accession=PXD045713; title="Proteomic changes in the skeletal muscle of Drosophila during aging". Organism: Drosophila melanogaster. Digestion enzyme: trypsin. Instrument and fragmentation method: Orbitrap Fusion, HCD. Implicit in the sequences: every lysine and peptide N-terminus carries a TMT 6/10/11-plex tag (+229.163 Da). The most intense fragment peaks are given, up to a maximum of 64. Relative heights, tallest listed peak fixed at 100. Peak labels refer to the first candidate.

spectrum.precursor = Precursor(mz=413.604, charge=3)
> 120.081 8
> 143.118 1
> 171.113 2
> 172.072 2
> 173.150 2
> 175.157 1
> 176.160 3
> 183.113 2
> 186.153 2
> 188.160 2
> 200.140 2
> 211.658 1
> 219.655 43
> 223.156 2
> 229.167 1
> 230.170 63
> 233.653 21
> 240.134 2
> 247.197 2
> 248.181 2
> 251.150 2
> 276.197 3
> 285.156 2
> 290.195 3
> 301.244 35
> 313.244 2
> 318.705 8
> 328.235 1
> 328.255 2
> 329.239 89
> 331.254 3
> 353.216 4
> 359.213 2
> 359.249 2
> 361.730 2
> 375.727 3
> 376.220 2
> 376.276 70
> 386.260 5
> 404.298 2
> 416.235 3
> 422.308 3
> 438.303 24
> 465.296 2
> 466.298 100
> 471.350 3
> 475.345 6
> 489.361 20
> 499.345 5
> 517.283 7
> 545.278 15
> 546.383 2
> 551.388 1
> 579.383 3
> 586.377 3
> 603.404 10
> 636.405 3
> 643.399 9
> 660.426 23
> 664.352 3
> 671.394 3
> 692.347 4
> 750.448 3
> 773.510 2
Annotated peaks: 143.12 int(LG-CO), 171.11 int(LG), 172.07 int(GN), 223.16 int(HL-CO), 230.17 tag ion, 233.65 b2²⁺, 251.15 int(HL), 285.16 int(LGN), 290.20 b3²⁺, 301.24 a1, 318.71 b4²⁺, 329.24 b1, 359.25 y1-NH3, 375.73 b5²⁺, 376.28 y1, 438.30 a2, 466.30 b2, 471.35 y2-H2O, 489.36 y2, 551.39 a3, 579.38 b3, 586.38 y3-NH3, 603.40 y3, 636.41 b4, 643.40 y4-NH3, 660.43 y4, 750.45 b5, 773.51 y5
Proposed peptides:
- VHLGNLK - 0.99
Monoisotopic mass: 1237.7912 Da | Cleavages seen: 6 of 6 | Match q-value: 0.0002 | From protein: AFG3 like matrix AAA peptidase subunit 2, isoform A (Afg3l2, Q8T4G5) | Protein positions: 509-515 | Taxon: Drosophila melanogaster | Order taken from the database: none